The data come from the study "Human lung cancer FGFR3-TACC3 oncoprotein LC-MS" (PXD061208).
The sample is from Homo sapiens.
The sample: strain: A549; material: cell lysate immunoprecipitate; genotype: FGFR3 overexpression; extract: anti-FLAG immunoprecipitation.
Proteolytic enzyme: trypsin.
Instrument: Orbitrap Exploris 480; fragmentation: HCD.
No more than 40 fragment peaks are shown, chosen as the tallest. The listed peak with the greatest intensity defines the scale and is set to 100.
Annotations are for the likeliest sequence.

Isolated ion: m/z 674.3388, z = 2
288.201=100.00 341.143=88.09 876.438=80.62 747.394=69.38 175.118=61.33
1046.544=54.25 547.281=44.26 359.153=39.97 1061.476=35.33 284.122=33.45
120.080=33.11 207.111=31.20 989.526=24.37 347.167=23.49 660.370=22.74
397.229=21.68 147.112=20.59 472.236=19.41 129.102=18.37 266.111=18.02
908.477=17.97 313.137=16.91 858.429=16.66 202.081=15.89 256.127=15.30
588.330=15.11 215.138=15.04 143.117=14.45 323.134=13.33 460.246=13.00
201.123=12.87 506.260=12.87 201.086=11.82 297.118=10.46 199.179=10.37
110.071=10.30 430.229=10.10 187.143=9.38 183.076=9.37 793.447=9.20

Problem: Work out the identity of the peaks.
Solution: 175.118 y1 +R; 347.167 y3 +GD; 460.246 y4 +L; 547.281 y5 +S; 660.370 y6 +L; 747.394 y7 +S; 876.438 y8 +E; 989.526 y9 +L; 1046.544 y10 +G; 201.086 b2 +(+42.01)-GT; 359.153 b4 +TG; 472.236 b5 +L; 858.429 y8-H2O; 183.076 b2-H2O; 284.122 b3-H2O; 341.143 b4-H2O; 201.123 int(SL)

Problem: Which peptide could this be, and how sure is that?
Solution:
1. (+42.01)-GTTGLESLSLGDR | 99%

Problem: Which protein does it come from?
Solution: Methyl-CpG-binding domain protein 4 (MBD4, O95243), residues 2 to 14.

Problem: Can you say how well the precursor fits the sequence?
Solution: Using the theoretical m/z of 674.3412, one obtains an error of -3.5 ppm.